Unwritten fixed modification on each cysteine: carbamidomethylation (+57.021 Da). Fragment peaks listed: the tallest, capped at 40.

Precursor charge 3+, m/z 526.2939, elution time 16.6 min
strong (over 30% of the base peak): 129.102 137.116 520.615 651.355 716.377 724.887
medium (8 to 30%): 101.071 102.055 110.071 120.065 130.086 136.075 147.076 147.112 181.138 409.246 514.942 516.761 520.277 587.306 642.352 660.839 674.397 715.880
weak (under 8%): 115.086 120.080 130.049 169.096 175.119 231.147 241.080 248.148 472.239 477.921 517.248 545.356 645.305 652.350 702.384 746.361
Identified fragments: immonium Q = 101.071; immonium H = 110.071; immonium F = 120.080; y1-H2O = 129.102; y1-NH3 = 130.086; immonium Y = 136.075; y1 = 147.112; y3 = 409.246; y8 2+ = 516.761; prec-NH3 3+ = 520.615; b4 = 545.356; y10-H2O 2+ = 642.352; y10 2+ = 651.355; b11 2+ = 715.880; y11-NH3 2+ = 716.377; y11 2+ = 724.887
Best match: KFIRHQSDRYVK
Conf.: 90%
Runners-up: none
Modified residues: none
Precursor error: -2.2 ppm
Backbone bonds with an ion: 5 of 11
Organism: Homo sapiens

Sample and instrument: Sample from Homo sapiens. Sample conditions: material: cell lysate; method: SILAC, Q Exactive; silac pair: MCF-10A vs MCF-7. Digestion was done with trypsin. The fragmentation method was HCD.